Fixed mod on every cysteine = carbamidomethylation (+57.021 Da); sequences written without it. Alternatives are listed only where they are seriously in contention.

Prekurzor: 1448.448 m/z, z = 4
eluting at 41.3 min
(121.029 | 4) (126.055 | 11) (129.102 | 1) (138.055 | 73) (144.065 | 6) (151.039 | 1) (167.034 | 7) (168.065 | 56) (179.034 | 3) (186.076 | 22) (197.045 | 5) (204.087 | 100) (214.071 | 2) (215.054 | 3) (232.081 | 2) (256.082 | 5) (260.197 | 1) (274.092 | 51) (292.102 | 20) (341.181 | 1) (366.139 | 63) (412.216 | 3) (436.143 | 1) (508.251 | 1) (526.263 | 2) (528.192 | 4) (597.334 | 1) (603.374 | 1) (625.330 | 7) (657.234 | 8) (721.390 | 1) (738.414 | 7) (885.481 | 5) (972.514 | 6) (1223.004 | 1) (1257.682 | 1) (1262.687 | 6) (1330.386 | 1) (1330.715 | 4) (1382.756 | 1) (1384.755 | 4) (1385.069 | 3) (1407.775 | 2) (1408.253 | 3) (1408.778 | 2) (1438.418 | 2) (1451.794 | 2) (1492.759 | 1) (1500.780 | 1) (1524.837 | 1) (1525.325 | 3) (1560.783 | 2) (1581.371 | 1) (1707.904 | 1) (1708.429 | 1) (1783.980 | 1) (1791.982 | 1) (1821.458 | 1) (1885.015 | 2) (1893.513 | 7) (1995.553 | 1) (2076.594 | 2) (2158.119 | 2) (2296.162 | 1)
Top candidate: APDKNVIFSPLSISTALAFLSLGAHNTTLTEILK carrying about 2206 Da of N-glycan of unsettled composition, taking the precursor as the M+2 isotope peak
Match confidence: 90%
Also possible: none
Measured neutral mass: 5789.763 Da
Assigned peaks:
ion	m/z
y1-H2O	129.102
ox HexNAc fragment	138.055
ox HexNAc fragment	144.065
ox HexNAc-2H2O	168.065
ox HexNAc-H2O	186.076
ox HexNAc	204.087
y2	260.197
ox NeuAc-H2O	274.092
ox NeuAc	292.102
int(PDK)	341.181
ox HexHexNAc	366.139
b4	412.216
b5-H2O	508.251
b5	526.263
ox Hex2HexNAc	528.192
a6	597.334
y5	603.374
b6	625.330
ox HexHexNAcNeuAc	657.234
b7-NH3	721.390
b7	738.414
b8	885.481
b9	972.514
Y1+++	1262.687
Y2+++	1330.386
Y2+++ isotope	1330.715
b13	1382.756
Y4+++	1438.418
b14-H2O	1451.794
Y0++	1791.982

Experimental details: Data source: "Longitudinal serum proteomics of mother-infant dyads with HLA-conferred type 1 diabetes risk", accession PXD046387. Organism: Homo sapiens. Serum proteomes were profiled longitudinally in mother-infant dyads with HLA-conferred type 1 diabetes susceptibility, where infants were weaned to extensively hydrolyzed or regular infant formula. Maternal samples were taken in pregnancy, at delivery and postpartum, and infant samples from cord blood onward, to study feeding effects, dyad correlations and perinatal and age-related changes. The enzyme used for digestion was trypsin. These are HCD spectra acquired on Q Exactive HF.